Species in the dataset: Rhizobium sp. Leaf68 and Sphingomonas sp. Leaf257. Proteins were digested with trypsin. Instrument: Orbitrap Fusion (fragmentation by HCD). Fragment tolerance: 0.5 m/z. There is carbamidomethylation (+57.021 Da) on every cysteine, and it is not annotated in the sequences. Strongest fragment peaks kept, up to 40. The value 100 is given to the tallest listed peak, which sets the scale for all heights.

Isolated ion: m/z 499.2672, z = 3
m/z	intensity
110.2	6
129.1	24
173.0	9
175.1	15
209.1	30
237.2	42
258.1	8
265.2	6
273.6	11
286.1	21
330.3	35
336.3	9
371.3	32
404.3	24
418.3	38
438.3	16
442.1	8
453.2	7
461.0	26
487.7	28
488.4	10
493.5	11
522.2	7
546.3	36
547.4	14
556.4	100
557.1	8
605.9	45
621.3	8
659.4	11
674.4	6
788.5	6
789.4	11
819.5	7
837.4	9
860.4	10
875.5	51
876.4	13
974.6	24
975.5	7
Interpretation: DGLVHVSEIKNER - 0.99
Elemental formula: C63H106N20O22; Calculated monoisotopic mass: 1494.7791 Da; Bond coverage: 11 of 12
Assigned peaks: 175.1 y1+, 418.3 y3+, 546.3 y4+, 273.6 y4++, 659.4 y5+, 330.3 y5++, 788.5 y6+, 875.5 y7+, 438.3 y7++, 974.6 y8+, 487.7 y8++, 556.4 y9++, 371.3 y9+++, 605.9 y10++, 404.3 y10+++, 442.1 y11+++, 461.0 y12+++, 173.0 b2+, 286.1 b3+, 522.2 b5+, 621.3 b6+, 837.4 b8+, 819.5 b8-H2O+, 493.5 precursor-H2O+++, 110.2 imm H, 547.4 y4+ M+1, 876.4 y7+ M+1, 975.5 y8+ M+1